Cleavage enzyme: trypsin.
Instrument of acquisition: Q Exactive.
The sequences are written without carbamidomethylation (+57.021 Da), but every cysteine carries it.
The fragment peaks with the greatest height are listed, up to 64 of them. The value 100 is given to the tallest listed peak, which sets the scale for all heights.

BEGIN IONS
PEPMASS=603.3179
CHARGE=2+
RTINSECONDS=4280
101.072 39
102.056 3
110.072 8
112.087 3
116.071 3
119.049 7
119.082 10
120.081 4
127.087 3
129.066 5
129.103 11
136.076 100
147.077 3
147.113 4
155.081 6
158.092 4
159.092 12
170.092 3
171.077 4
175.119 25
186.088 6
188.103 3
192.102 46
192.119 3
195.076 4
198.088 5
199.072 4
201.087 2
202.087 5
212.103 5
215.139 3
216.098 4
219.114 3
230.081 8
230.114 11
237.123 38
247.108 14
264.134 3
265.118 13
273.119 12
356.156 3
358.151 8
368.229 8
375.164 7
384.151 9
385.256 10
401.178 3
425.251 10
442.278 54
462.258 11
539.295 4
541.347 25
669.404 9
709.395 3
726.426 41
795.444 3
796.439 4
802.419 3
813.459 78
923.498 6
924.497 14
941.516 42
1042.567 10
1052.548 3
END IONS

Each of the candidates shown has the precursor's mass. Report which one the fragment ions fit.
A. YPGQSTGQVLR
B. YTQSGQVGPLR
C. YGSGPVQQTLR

Option B, YTQSGQVGPLR.

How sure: secure, 99%
Assignments: 175.119 y(1); 385.256 y(3); 442.278 y(4); 541.347 y(5); 669.404 y(6); 726.426 y(7); 813.459 y(8); 941.516 y(9); 1042.567 y(10); 265.118 b(2); 158.092 y(1)-NH3; 368.229 y(3)-NH3; 425.251 y(4)-NH3; 709.395 y(7)-NH3; 795.444 y(8)-H2O; 796.439 y(8)-NH3; 923.498 y(9)-H2O; 924.497 y(9)-NH3; 462.258 y(9)-H2O++; 247.108 b(2)-H2O; 375.164 b(3)-H2O; 237.123 a(2); 127.087 int. GP-CO; 155.081 int. GP; 186.088 int. GQ; 188.103 int. QS-CO; 198.088 int. QS-H2O; 212.103 int. TQ-H2O; 216.098 int. QS; 230.114 int. TQ; 273.119 int. QSG; 401.178 int. QSGQ; 101.072 immonium Q; 112.087 immonium R-NH3; 136.076 immonium Y